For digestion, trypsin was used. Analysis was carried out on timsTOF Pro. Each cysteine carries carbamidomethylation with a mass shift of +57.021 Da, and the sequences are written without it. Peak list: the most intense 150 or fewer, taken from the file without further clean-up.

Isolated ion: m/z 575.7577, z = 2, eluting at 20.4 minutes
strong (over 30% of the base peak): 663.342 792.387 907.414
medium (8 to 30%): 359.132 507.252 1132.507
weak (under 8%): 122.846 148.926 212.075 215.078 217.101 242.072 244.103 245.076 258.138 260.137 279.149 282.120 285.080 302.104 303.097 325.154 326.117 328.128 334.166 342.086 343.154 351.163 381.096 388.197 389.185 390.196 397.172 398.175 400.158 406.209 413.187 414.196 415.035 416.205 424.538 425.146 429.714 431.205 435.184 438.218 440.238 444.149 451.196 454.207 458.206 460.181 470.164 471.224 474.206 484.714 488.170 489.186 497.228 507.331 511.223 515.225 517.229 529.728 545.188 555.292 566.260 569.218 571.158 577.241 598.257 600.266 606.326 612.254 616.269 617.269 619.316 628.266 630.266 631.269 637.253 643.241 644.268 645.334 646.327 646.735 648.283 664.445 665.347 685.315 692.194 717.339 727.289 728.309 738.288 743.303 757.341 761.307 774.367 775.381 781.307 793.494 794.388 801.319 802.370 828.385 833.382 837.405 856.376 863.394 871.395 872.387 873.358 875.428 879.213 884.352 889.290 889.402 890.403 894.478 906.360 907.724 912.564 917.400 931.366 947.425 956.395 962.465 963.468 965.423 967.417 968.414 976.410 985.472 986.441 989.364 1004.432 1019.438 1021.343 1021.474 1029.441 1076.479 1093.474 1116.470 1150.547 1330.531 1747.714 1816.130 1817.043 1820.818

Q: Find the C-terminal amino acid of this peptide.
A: Lysine, i.e. K.

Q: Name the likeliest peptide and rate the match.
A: GWDEGVTQMK
Estimated confidence: very high, 99%
Alternatives: none close

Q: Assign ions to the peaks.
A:
406.209,y_3 +QMK
507.252,y_4 +T
606.326,y_5 +V
663.342,y_6 +G
792.387,y_7 +E
907.414,y_8 +D
454.207,y_8(2+)
1093.474,y_9 +W
244.103,b_2 +GW
359.132,b_3 +D
488.170,b_4 +E
545.188,b_5 +G
644.268,b_6 +V
873.358,b_8 +TQ
1004.432,b_9 +M
388.197,y_3-H2O
389.185,y_3-NH3
645.334,y_6-H2O
646.327,y_6-NH3
774.367,y_7-H2O
889.402,y_8-H2O
1076.479,y_9-NH3
470.164,b_4-H2O
727.289,b_7-H2O
460.181,a_4
616.269,a_6
976.410,a_9
245.076,DE internal
890.403,y_8-H2O 13C

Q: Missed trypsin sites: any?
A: None.

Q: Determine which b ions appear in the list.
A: b2, b3, b4, b5, b6, b8 and b9.

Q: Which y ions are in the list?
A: y3, y4, y5, y6, y7, y8 and y9.